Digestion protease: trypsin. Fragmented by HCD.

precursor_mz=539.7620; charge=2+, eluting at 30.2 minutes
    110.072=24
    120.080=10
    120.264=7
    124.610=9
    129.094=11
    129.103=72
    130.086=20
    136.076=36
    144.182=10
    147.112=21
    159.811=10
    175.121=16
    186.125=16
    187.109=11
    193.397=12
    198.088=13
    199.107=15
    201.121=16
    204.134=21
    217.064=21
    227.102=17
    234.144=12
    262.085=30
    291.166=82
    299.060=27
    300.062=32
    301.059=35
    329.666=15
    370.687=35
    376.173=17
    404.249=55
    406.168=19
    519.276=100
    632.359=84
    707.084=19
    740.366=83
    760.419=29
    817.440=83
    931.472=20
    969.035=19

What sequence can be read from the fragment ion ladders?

Precursor: m/z 539.7620; charge: 2+; neutral mass: 1077.509 Da.

y series, read from the C-terminus, starting from water plus a proton (19.018):
y1 147.112: +128.094 = K
y2 204.134: +57.022 = G
y3 291.166: +87.032 = S
y4 404.249: +113.083 = L/I
y5 519.276: +115.027 = D
y6 632.359: +113.083 = L/I
y7 760.419: +128.060 = Q
y8 817.440: +57.021 = G
From the final y ion to the full peptide (MH+): 261.08 = possibly C(+57.02) + T, or M(+15.99) + N

Combined: <gap 261.08>GQLDLSGK. These steps give only the mass of each gap. Mass does not tell L from I, so L stands for either.

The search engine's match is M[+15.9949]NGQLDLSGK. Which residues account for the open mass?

- M[+15.9949]N: calculated 261.078, observed 261.08
Peptide mass: 1077.512 Da (calculated).

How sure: very strong, 99%
Identified fragments: 147.112: y1 | 204.134: y2 | 291.166: y3 | 404.249: y4 | 519.276: y5 | 632.359: y6 | 760.419: y7 | 817.440: y8 | 262.085: b2 | 129.103: y1-H2O | 130.086: y1-NH3 | 186.125: y2-H2O | 187.109: y2-NH3 | 198.088: b2-CH4SO | 201.121: LS internal